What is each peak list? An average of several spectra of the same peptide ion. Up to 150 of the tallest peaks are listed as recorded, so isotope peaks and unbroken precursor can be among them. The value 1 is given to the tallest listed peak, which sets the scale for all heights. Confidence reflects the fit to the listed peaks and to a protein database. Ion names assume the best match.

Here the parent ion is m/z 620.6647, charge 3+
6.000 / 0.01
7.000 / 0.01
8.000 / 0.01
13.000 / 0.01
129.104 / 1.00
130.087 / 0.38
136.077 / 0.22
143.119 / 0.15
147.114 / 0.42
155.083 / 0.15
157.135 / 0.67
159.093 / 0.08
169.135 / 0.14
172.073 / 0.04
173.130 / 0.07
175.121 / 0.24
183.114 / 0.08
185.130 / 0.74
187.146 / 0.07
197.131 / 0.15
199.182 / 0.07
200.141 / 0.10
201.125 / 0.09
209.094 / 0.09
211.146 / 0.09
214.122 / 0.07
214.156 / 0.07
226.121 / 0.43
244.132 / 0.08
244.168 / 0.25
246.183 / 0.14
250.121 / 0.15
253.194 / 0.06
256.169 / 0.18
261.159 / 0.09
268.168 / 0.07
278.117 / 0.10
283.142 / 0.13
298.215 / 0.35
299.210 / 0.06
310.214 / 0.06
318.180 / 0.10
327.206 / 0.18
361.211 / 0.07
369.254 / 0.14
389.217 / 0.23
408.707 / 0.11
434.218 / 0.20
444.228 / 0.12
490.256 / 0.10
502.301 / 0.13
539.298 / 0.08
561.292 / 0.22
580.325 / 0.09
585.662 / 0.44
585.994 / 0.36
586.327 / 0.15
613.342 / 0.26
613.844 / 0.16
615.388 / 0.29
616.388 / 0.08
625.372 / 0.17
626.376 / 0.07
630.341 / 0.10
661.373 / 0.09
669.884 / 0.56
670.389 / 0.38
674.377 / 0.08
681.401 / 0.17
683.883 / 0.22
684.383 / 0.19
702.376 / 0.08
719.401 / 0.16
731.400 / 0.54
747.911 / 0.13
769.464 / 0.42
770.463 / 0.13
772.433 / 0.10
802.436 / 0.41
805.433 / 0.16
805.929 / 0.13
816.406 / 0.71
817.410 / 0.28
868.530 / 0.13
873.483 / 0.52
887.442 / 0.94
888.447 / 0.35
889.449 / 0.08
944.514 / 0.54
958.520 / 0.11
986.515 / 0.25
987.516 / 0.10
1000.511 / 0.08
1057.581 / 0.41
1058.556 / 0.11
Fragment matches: 129.104 is y1-H2O, 130.087 is y1-NH3, 136.077 is imm Y, 147.114 is y1, 244.132 is y2-NH3, 250.121 is a2, 261.159 is y2, 268.168 is internal-PVA, 278.117 is b2, 298.215 is internal-LLA, 318.180 is y3, 389.217 is y4, 408.707 is b7 2+, 434.218 is b3, 444.228 is b8 2+, 502.301 is y5, 580.325 is y11 2+, 615.388 is y6, 616.388 is y6 isotope, 630.341 is b5, 816.406 is b7, 817.410 is b7 isotope, 873.483 is y16 2+, 887.442 is b8, 888.447 is b8 isotope, 889.449 is b8 2nd isotope, 958.520 is a9, 986.515 is b9, 987.516 is b9 isotope
Call: NYRPVADAVAM(cam)LLAGNK (confidence 0.99)
PTMs: carbamidomethylation on M11; Monoisotopic mass: 1858.9724 Da; Intensity explained: 39%; Protein: RNA polymerase-associated protein RapA (rapA, P60240); Residues: 348-364; Taxon: Escherichia coli

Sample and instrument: Source species: Escherichia coli. The fragments were produced by HCD.